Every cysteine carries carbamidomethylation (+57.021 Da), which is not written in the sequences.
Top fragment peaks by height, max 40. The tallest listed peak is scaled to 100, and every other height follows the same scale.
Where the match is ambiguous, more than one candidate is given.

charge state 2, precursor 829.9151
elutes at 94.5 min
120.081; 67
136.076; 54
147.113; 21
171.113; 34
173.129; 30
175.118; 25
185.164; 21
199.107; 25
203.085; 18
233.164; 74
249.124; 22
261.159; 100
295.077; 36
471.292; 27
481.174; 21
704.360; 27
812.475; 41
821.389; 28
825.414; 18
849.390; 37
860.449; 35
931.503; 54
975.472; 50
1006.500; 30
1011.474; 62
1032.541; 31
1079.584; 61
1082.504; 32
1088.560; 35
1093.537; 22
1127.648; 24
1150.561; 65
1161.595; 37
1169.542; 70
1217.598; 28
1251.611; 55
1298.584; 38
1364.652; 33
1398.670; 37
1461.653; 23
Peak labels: 120.081 immonium F | 147.113 y1 | 233.164 a2 | 261.159 b2 | 821.389 precursor-NH3++ | 1006.500 y10 | 1093.537 y11 | 1150.561 y12 | 1251.611 y13 | 1398.670 y14
Assignment: IFFTGSGSESVDTALK (high, 90%)
Formula: C74H115N17O26 | Theoretical neutral mass: 1657.8199 Da | Intensity explained: 32% | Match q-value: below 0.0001 | Measured neutral mass: 1657.816 Da | Residues the ladder does not order: I1-F2, G7-L15

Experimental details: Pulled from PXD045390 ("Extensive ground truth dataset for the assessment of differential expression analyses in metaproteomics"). The peptides result from digestion with trypsin. Acquisition details: instrument Orbitrap Exploris 480, fragmentation HCD.